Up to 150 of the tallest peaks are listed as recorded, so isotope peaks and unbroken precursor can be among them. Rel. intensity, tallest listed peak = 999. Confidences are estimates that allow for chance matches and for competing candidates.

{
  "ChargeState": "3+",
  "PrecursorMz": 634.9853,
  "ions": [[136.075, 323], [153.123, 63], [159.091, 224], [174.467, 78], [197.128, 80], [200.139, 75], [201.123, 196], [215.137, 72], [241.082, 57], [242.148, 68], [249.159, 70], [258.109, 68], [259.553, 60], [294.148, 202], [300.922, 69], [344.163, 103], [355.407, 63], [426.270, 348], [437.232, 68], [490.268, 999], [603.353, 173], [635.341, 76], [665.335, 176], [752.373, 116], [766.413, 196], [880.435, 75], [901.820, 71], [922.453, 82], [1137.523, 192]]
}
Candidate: DLIHWSQQEYIPVM[Oxidation]K (99%)
PTMs: oxidation on M14
Precursor mass error: -0.3 ppm
Explained intensity: 80%
Cleavages seen: 7 of 14
Organism: Flavobacterium johnsoniae
Precursor neutral mass: 1901.934 Da
Stretches of unproven order: D1-W5, Q8-E9, P12-V13, M14-K15
Peaks accounted for:
* 294.148 = y2
* 490.268 = y4
* 603.353 = y5
* 766.413 = y6
* 665.335 = b5
* 752.373 = b6
* 880.435 = b7
* 1137.523 = b9
* 426.270 = y4-CH4SO
* 201.123 = a2
* 197.128 = internal-PV
* 258.109 = internal-QE
* 344.163 = internal-PVM[Oxidation]
* 437.232 = internal-IHW
* 136.075 = imm. Y
* 159.091 = imm. W

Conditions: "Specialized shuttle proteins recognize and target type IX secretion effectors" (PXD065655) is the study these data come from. Sample: Flavobacterium johnsoniae. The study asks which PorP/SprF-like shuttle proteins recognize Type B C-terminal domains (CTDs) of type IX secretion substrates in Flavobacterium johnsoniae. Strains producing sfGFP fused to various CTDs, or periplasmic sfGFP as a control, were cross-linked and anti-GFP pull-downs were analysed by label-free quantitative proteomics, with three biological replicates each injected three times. Sample conditions: strain: CJ1827 (streptomycin-resistant derivative of ATCC 17061); material: cell lysate; medium: Casitone Yeast Extract (CYE); extract: anti-GFP co-immunoprecipitation after DSSO cross-linking. Peptides were produced with trypsin as the protease. The mass spectrometer was Q Exactive Plus. Where isotope peaks gave a fragment's charge, it was converted to its singly charged m/z.